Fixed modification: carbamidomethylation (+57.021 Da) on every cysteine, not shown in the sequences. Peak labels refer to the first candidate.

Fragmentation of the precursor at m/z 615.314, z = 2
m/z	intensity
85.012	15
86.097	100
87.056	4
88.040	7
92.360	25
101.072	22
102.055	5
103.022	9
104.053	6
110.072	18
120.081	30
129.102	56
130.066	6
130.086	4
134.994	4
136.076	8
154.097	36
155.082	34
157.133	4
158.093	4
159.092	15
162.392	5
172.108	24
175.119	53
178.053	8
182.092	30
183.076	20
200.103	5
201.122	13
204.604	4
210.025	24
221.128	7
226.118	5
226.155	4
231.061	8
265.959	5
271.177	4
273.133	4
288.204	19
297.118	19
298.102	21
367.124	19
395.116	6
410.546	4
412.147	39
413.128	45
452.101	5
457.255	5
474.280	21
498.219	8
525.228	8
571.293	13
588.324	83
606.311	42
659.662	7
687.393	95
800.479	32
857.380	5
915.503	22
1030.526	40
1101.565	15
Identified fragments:
- L/I immonium, 86.097
- N immonium, 87.056
- D immonium, 88.040
- a1+, 101.072
- y1-NH3+, 158.093
- W immonium, 159.092
- a2+, 172.108
- y1+, 175.119
- b2-H2O+, 182.092
- b2-NH3+, 183.076
- b2+, 200.103
- internal DD, 231.061
- y2-NH3+, 271.177
- y2+, 288.204
- b3-H2O+, 297.118
- b3-NH3+, 298.102
- b4-H2O+, 412.147
- b4-NH3+, 413.128
- y3-NH3+, 457.255
- y3+, 474.280
- b5-H2O+, 525.228
- y4-NH3+, 571.293
- y4+, 588.324
- precursor-H2O++, 606.311
- y5+, 687.393
- y6+, 800.479
- y7+, 915.503
- y8+, 1030.526
- y9+, 1101.565
Assignment: QADDIVNWLR (high, 99%)
Mods: none
Formula: C54H84N16O17
Calculated monoisotopic mass: 1228.6200 Da
Share of listed intensity explained: 68%
Protein: Protein disulfide-isomerase (PDIA1, C0PU58)
Organism: Salmo salar
Measured neutral mass: 1228.613 Da
Residues the ladder does not order: none

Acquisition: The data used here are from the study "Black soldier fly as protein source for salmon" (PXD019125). The sample under study is from Salmo salar. Proteins were cut into peptides with trypsin. The spectra come from Q Exactive, and fragmentation was by HCD.